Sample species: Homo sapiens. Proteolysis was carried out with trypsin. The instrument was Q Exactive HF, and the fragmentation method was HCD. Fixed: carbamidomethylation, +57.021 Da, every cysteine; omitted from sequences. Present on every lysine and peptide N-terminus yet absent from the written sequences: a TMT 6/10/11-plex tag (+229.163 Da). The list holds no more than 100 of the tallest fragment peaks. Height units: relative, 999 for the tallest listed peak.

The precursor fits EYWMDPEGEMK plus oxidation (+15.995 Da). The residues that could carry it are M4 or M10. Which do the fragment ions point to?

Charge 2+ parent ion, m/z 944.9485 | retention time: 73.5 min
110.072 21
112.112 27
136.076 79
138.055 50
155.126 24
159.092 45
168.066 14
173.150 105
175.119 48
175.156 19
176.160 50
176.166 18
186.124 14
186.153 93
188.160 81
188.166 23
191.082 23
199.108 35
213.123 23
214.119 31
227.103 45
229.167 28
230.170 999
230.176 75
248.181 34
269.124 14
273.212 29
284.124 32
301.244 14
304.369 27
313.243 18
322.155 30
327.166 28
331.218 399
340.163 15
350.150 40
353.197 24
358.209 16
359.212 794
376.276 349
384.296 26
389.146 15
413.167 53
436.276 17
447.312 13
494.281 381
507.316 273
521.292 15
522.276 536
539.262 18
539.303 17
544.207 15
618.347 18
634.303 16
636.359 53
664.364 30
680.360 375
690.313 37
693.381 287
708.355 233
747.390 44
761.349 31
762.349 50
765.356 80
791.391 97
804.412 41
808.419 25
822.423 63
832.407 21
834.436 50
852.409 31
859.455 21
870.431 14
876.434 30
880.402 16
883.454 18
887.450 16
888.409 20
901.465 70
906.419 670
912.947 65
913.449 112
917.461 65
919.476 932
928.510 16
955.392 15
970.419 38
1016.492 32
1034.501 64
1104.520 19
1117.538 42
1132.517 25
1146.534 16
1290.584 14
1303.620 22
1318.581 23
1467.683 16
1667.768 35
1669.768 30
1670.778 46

Ion evidence (y(2) at 507.316, y(4) at 693.381 and y(6) at 919.476) fits M4, not M10. The modified residue is M4: EYWM[Oxidation]DPEGEMK.

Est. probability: 99%
Interpreted peaks:
y(1): 376.276
y(2): 507.316
y(3): 636.359
y(4): 693.381
y(5): 822.423
y(6): 919.476
y(7): 1034.501
b(1): 359.212
b(2): 522.276
b(3): 708.355
b(5): 970.419
y(3)-H2O: 618.347
y(5)-H2O: 804.412
y(6)-H2O: 901.465
y(7)-H2O: 1016.492
y(8)-CH4SO: 1117.538
y(9)-CH4SO: 1303.620
b(4)-CH4SO: 791.391
b(5)-CH4SO: 906.419
b(7)-CH4SO: 1132.517
b(9)-CH4SO: 1318.581
a(1): 331.218
a(2): 494.281
a(3): 680.360
p-CH4SO(2+): 912.947
PE-CO internal: 199.108
PE internal: 227.103
PEG internal: 284.124
YW-CO internal: 322.155
YW internal: 350.150
PEGE internal: 413.167
PEGEM internal: 544.207
imm. Y: 136.076
imm. W: 159.092
intact tag: 230.170
p-CH4SO(2+) isotope: 913.449